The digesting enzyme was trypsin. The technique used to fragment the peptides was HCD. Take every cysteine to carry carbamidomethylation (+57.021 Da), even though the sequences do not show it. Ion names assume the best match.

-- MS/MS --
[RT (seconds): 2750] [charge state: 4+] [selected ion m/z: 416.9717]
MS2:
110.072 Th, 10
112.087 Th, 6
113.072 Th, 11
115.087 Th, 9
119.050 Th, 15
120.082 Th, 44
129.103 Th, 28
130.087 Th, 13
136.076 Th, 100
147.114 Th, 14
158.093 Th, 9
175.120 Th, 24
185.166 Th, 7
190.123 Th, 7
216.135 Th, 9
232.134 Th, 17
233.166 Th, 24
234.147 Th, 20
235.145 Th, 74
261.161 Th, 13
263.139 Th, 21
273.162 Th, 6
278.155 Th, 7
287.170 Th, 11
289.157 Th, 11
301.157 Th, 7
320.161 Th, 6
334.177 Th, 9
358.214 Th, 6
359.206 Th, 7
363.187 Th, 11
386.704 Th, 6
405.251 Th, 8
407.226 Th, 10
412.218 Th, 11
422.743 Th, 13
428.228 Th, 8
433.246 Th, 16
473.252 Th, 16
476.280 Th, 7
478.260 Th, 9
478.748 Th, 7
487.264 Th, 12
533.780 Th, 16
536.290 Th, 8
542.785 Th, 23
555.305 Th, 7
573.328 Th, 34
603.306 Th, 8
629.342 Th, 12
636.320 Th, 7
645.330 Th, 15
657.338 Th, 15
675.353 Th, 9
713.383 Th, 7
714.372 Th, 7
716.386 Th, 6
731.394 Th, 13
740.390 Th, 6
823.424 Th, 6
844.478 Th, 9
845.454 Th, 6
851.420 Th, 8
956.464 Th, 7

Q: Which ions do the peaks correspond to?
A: 147.11 y1, 234.15 y2, 428.23 y4, 731.39 y6, 844.48 y7, 422.74 y7 2+, 487.26 y8 2+, 645.33 y11 2+, 263.14 b2, 433.25 b4, 129.10 y1-H2O, 130.09 y1-NH3, 216.14 y2-H2O, 713.38 y6-H2O, 714.37 y6-NH3, 478.26 y8-H2O 2+, 478.75 y8-NH3 2+, 542.79 y9-NH3 2+, 636.32 y11-H2O 2+, 358.21 b3-H2O, 235.15 a2, 405.25 a4, 233.17 internal-LF-CO, 261.16 internal-LF, 110.07 H immonium, 112.09 R-NH3 immonium, 120.08 F immonium, 136.08 Y immonium

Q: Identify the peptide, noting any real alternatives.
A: YVLGMQELFRGHSK
Conf.: 99%

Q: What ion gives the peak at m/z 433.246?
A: The m/z 433.246 peak is b4, meaning the first 4 residues (YVLG), charge 1+.

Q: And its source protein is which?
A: THO complex subunit 3 (THOC3, Q96J01), residues 34 to 47.

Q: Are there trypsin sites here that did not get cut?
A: 1, located after R10.